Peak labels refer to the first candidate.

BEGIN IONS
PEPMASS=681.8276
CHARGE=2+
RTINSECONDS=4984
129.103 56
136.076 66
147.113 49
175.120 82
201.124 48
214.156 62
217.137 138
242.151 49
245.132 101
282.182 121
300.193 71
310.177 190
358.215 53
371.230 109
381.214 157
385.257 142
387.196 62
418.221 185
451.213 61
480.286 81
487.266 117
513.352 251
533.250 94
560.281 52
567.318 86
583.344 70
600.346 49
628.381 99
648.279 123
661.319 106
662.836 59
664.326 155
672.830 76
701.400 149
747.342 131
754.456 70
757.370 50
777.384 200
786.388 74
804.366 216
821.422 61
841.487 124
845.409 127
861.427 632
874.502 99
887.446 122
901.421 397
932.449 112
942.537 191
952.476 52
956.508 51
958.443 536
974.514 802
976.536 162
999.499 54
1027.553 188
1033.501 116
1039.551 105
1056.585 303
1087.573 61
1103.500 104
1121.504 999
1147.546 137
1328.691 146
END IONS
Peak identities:
m/z 175.120: y1 +R
m/z 418.221: y3 +WG
m/z 533.250: y4 +D
m/z 648.279: y5 +D
m/z 747.342: y6 +V
m/z 804.366: y7 +G
m/z 901.421: y8 +P
m/z 451.213: y8^2+
m/z 958.443: y9 +G
m/z 1121.504: y10 +Y
m/z 242.151: b2 +QI
m/z 1103.500: y10-H2O
m/z 214.156: a2
m/z 136.076: immonium Y
Proposed peptide: QIYGPGVDDWGR - 99%
Elemental formula: C61H87N17O19
Error: +3.1 ppm
Taxon: Toxoplasma gondii
Precursor neutral mass: 1361.641 Da
Looks chimeric with: MILIQDGSQNTNVDKPLR (3+, m/z 681.36): b2 245.132, b3 358.215, y3 385.257, y4 513.352, y5 628.381, y7 841.487, y8 942.537, y9 1056.585, y12 1328.691

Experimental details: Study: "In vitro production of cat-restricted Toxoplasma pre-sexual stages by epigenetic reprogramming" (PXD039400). The study's record names Homo sapiens and Toxoplasma gondii RH. Conditions of this sample: strain: RH AP2XII-1 mAID / AP2XI-2 mAID; material: infected human foreskin fibroblast cells; genotype: AP2XII-1 and AP2XI-2 conditional double knockdown (auxin-inducible degron); treatment: indole-3-acetic acid (AP2 depletion); time: 48 h; medium: DMEM with 10% fetal bovine serum. Proteolytic enzyme: trypsin. Instrument: Q Exactive HF.